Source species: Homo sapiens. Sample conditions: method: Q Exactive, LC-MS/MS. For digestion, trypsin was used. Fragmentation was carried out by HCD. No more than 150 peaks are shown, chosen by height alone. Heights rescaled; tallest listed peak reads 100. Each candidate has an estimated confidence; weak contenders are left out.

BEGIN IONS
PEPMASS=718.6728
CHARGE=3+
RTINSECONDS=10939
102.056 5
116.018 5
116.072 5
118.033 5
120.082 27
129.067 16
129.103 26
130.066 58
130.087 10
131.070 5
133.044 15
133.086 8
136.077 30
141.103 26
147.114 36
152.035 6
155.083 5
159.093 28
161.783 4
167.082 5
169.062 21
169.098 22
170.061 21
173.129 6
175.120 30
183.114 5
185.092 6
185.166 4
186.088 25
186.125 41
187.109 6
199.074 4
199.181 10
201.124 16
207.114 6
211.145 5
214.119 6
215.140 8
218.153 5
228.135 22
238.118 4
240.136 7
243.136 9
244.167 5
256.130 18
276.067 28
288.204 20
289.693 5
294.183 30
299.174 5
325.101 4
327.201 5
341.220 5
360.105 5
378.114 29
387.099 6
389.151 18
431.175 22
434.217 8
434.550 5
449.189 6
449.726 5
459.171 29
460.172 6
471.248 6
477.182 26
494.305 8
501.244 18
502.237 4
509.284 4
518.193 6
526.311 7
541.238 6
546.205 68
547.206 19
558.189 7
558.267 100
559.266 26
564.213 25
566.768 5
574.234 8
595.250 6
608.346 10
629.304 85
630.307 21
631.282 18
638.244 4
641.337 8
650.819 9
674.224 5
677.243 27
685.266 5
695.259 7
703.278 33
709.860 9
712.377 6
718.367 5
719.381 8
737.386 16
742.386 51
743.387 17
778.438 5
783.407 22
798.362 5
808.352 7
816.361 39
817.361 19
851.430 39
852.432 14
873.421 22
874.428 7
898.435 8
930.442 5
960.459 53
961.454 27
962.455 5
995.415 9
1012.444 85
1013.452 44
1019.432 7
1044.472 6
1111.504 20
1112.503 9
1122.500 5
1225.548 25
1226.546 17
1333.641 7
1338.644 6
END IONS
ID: GQC[+57.0215]DLELINVC[+57.0215]N[+0.9840]ENSLFK
Certainty: high
Other possibilities: GQC[+57.0215]DLELIN[+0.9840]VC[+57.0215]NENSLFK [very low]
The fragments leave the site open.
Modified residues: carbamidomethylation on C3, carbamidomethylation on C11 and deamidation on N12 | Chemical formula: C90H144N24O33S2 | Theoretical neutral mass: 2152.9769 Da | Precursor error: +9.1 ppm | Share of listed intensity explained: 28% | Backbone bonds with an ion: 12 of 17 | Organism: Homo sapiens | Neutral mass: 2152.997 Da
What each peak is (first sequence):
147.114  y1+
294.183  y2+
494.305  y4+
608.346  y5+
737.386  y6+
1012.444  y8+
1111.504  y9+
1225.548  y10+
1338.644  y11+
186.088  b2+
574.234  b5+
703.278  b6+
816.361  b7+
129.103  y1-H2O+
130.087  y1-NH3+
995.415  y8-NH3+
169.062  b2-NH3+
685.266  b6-H2O+
341.220  int(LIN)
389.151  int(C[+57.0215]DL)
471.248  int(DLEL)
518.193  int(C[+57.0215]DLE)
102.056  imm. E
120.082  imm. F
133.044  imm. C(cam)
817.361  b7+ isotope
1013.452  y8+ isotope
1112.503  y9+ isotope
1226.546  y10+ isotope